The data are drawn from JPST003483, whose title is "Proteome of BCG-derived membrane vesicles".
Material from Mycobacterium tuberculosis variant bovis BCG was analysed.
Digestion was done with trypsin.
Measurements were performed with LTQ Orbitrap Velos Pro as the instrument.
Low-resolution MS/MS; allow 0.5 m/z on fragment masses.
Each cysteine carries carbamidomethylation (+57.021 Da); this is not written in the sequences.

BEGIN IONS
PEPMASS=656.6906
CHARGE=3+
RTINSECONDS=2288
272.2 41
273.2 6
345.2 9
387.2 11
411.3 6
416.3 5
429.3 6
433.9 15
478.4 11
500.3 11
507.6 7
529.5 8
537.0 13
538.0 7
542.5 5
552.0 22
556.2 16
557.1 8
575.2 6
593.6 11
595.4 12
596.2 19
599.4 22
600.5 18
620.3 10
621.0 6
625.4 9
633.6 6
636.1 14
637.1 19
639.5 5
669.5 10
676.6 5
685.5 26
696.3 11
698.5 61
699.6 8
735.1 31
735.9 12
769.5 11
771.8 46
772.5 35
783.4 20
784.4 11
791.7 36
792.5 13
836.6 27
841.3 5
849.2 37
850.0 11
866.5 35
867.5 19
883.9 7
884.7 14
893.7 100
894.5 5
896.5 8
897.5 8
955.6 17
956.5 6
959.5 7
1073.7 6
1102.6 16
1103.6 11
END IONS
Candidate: ARLDELAADFPAVVLDPR
Confidence in the match: very strong
Modified residues: none
Precursor error: +1.2 ppm
Backbone bonds with an ion: 6 of 17
Protein match: L-lysine-epsilon aminotransferase (lat, P9WQ77)
Precursor neutral mass: 1967.050 Da
Residues whose order the peaks leave open: A1-D9, P11-V13, P17-R18
Peak assignments: y2 272.2 | y3 387.2 | y4 500.3 | y5 599.4 | y8 866.5 | y8++ 433.9 | y9++ 507.6 | b9 955.6 | b9++ 478.4 | b10 1102.6 | b10++ 552.0 | b13++ 685.5 | b14++ 735.1 | b15++ 791.7 | b16++ 849.2 | b13-H2O++ 676.6 | y12++ or b12++ 636.1 | y6 or b6 698.5 | y7 or b7 769.5 | y8 isotope 867.5 | b9 isotope 956.5 | b10 isotope 1103.6